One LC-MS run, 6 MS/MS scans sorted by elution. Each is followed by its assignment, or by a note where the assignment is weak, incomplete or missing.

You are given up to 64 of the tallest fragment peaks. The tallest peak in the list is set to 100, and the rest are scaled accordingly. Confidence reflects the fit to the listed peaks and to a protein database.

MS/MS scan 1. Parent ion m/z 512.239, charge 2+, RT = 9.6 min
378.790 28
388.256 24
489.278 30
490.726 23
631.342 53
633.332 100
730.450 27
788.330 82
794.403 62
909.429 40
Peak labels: 388.256 = y3+ +LQK, 631.342 = y5+ +DQ, 794.403 = y6+ +Y, 909.429 = y7+ +D
Peptide call: NDYDQLQK, 0.95

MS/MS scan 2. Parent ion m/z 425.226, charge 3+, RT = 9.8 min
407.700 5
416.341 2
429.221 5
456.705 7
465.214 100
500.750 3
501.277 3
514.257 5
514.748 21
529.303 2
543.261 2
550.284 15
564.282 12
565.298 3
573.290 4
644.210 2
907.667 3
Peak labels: 543.261 = b4+, 407.700 = b6++ +RD, 465.214 = b7++ +D, 514.748 = b8++ +V, 564.282 = b9++ +V, 550.284 = y9-H2O++, 456.705 = b7-NH3++
Peptide call: RAWERDDVVK, 0.80

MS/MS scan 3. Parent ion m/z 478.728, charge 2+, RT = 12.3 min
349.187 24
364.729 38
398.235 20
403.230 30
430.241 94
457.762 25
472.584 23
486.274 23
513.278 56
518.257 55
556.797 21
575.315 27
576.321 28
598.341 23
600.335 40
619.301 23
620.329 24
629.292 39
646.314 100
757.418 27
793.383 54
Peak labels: 403.230 = y3+ +LDR, 518.257 = y4+ +D, 646.314 = y5+ +Q, 793.383 = y6+ +F, 629.292 = y5-NH3+
Peptide call: YFQDLDR, 0.95

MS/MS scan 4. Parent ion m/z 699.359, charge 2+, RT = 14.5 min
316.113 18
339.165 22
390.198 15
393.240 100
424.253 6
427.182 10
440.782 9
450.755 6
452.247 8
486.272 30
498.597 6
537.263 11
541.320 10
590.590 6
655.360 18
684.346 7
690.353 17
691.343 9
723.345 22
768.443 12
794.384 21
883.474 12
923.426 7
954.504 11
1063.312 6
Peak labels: no ion series assigned
Peptide call: no confident match

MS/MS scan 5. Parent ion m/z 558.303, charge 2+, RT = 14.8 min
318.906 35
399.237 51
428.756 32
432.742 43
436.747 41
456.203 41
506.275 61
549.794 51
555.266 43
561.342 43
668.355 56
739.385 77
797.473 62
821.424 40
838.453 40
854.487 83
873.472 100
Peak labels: 561.342 = y5+, 797.473 = y7+ +HV, 399.237 = y7++, 854.487 = y8+ +G, 456.203 = b4+, 555.266 = b5+ +V, 668.355 = b6+ +L, 739.385 = b7+ +A, 838.453 = b8+ +V, 821.424 = b8-NH3+, 549.794 = precursor-NH3++
Peptide call: NFGHVLAVMK, 0.99

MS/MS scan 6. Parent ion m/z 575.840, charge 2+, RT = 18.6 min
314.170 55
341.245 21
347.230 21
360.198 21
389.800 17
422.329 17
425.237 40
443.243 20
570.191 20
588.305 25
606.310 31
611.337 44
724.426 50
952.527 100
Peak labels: 347.230 = y3+ +ISK, 611.337 = y5+ +TY, 724.426 = y6+ +I, 952.527 = y8+ +DL, 314.170 = b3+ +VVD
Peptide call: VVDLITYISK, 0.95

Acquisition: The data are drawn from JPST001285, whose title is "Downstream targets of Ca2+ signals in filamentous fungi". The study asks how calcium signals in hyphae of the filamentous fungus Aspergillus nidulans are passed to downstream targets. GFP- or RFP-tagged calmodulin and the calmodulin-dependent kinases CmkA, CmkB and CmkC were immunoprecipitated, and co-precipitating proteins were identified by LC-MS/MS against an untagged wild type control. This dataset holds two runs from the CmkC pull-down. Recorded for this sample: organism: Aspergillus nidulans. Cleaved with trypsin. Acquisition: HCD on Q Exactive.